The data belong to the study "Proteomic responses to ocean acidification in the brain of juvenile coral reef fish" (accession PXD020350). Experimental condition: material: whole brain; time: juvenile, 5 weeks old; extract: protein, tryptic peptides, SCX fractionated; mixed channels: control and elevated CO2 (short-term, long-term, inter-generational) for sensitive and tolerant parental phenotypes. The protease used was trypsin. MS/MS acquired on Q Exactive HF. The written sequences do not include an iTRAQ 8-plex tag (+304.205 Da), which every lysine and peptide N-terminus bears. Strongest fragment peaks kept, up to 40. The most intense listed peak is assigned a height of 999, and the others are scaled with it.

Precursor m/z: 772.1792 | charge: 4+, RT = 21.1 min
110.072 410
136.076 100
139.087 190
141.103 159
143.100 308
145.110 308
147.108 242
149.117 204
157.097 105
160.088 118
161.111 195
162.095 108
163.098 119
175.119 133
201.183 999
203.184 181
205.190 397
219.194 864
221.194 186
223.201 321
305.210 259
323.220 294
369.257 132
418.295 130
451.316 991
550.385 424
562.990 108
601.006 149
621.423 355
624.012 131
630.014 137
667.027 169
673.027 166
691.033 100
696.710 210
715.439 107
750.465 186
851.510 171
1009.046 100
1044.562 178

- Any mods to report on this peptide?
  Nope.

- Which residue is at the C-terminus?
  That is lysine (K).

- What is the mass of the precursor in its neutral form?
  3084.688 Da, obtained as 4 × (m/z − 1.00728).

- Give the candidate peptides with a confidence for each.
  {"KLLEAHEEQNSEAFTEAVK": 0.99}

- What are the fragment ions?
  451.316: y1; 550.385: y2; 110.072: imm H; 621.423: y3; 305.210: whole tag; 696.710: b13+++; 750.465: y4; 1044.562: b13++; 851.510: y5; 673.027: b12+++; 601.006: b10+++; 630.014: b11+++; 369.257: b1++; 562.990: b9+++; 715.439: b7++; 1009.046: b12++

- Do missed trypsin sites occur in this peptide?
  1 (after K1).

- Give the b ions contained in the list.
  b1, b7, b9, b10, b11, b12 and b13.

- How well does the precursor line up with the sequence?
  The calculated m/z is 772.1788, so the error is +0.6 ppm.